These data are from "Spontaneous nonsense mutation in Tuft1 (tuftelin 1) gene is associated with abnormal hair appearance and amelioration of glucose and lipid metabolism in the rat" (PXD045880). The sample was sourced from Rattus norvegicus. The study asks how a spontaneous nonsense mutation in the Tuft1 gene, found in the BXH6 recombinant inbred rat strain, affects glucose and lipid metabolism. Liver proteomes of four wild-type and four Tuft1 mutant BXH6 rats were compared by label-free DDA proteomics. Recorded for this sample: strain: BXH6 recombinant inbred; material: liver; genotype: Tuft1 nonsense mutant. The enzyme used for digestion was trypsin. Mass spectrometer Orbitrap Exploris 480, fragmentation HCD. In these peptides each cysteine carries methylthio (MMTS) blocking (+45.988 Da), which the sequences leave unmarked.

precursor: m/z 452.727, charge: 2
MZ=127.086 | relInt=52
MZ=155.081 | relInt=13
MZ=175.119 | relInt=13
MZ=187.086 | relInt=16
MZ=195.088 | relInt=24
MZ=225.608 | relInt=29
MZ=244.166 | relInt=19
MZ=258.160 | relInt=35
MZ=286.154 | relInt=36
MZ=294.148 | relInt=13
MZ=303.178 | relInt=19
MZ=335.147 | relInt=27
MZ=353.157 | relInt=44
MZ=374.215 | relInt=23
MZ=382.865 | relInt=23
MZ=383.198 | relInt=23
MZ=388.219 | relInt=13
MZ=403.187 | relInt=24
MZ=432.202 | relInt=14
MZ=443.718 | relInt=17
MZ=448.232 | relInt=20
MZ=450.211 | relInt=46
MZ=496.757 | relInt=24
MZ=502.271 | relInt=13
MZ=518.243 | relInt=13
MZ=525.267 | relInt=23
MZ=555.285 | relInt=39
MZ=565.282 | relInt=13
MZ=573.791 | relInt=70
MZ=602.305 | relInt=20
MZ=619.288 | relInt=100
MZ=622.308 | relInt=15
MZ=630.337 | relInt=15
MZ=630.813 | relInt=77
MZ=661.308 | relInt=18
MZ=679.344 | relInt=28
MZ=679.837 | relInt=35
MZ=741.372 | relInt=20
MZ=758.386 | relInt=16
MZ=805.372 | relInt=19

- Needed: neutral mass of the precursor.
  The neutral mass is 903.439 Da, from (m/z − 1.00728) × 2.

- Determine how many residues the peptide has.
  7 residues long.

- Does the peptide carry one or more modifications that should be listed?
  Yes, the peptide bears oxidation on M6.

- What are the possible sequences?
  VWTSHM(ox)K, probability 90%

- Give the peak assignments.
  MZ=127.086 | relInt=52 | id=?
MZ=155.081 | relInt=13 | id=?
MZ=175.119 | relInt=13 | id=?
MZ=187.086 | relInt=16 | id=?
MZ=195.088 | relInt=24 | id=?
MZ=225.608 | relInt=29 | id=?
MZ=244.166 | relInt=19 | id=?
MZ=258.160 | relInt=35 | id=a(2)
MZ=286.154 | relInt=36 | id=b(2)
MZ=294.148 | relInt=13 | id=y(2)
MZ=303.178 | relInt=19 | id=?
MZ=335.147 | relInt=27 | id=?
MZ=353.157 | relInt=44 | id=?
MZ=374.215 | relInt=23 | id=?
MZ=382.865 | relInt=23 | id=?
MZ=383.198 | relInt=23 | id=?
MZ=388.219 | relInt=13 | id=?
MZ=403.187 | relInt=24 | id=y(6)^2
MZ=432.202 | relInt=14 | id=?
MZ=443.718 | relInt=17 | id=parent-18^2
MZ=448.232 | relInt=20 | id=?
MZ=450.211 | relInt=46 | id=?
MZ=496.757 | relInt=24 | id=?
MZ=502.271 | relInt=13 | id=?
MZ=518.243 | relInt=13 | id=y(4)
MZ=525.267 | relInt=23 | id=?
MZ=555.285 | relInt=39 | id=?
MZ=565.282 | relInt=13 | id=?
MZ=573.791 | relInt=70 | id=?
MZ=602.305 | relInt=20 | id=?
MZ=619.288 | relInt=100 | id=y(5)
MZ=622.308 | relInt=15 | id=?
MZ=630.337 | relInt=15 | id=?
MZ=630.813 | relInt=77 | id=?
MZ=661.308 | relInt=18 | id=?
MZ=679.344 | relInt=28 | id=?
MZ=679.837 | relInt=35 | id=?
MZ=741.372 | relInt=20 | id=y(6)-64
MZ=758.386 | relInt=16 | id=?
MZ=805.372 | relInt=19 | id=y(6)

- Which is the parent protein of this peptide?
  6-phosphofructo-2-kinase/fructose-2,6-bisphosphatase 1 (Pfkfb1, P07953), residues 301 to 307; number of other genes with the same peptide: 1.

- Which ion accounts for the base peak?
  The peak at m/z 619.288 is assigned to y(5), which represents the last 5 residues (TSHMK), charge 1+.

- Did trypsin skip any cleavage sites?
  Zero.

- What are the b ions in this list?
  b2.